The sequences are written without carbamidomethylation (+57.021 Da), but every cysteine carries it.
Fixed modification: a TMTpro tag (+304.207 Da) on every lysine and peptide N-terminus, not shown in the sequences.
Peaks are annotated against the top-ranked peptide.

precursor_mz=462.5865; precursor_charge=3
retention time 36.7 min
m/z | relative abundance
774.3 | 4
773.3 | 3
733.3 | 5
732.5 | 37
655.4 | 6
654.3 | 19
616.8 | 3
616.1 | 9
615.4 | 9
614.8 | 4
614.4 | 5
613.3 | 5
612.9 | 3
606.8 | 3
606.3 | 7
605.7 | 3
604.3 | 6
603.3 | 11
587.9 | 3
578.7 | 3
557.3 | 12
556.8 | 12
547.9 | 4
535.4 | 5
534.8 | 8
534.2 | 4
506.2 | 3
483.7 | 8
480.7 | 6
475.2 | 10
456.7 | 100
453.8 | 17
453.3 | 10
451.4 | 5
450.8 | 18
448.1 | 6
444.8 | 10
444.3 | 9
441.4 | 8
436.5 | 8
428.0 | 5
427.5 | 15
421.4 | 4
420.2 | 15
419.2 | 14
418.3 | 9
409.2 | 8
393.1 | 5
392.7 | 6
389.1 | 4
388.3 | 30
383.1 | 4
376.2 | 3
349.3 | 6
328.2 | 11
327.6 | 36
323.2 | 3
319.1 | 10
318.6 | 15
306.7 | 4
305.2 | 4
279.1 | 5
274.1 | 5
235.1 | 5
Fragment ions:
ion	m/z
y5(2+)	279.1
y6-H2O(2+)	318.6
y3	319.1
y6(2+)	327.6
b1	418.3
y4	420.2
b6(2+)	483.7
y5	557.3
b3	603.3
b9(2+)	606.3
y6	654.3
y6 isotope	655.4
b4	732.5
b4 isotope	733.3
Leading candidate: LGQEPHTGSR
Certainty: near certain
Monoisotopic mass: 1384.7384 Da
Explained intensity: 31%
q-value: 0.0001
From protein: Uncharacterized protein (KY5_6286, A0A291QIJ6)
Protein's organism: Streptomyces formicae
Precursor neutral mass: 1384.738 Da

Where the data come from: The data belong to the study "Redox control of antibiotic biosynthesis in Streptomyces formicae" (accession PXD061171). The sample was sourced from Streptomyces formicae. Recorded for this sample: material: whole-cell biomass; medium: SFM agar; time: 5 days growth. Protein digestion was performed with trypsin. The fragmentation method was CID, and the measurements were made on Orbitrap Eclipse. Low-resolution MS/MS; allow 0.5 m/z on fragment masses.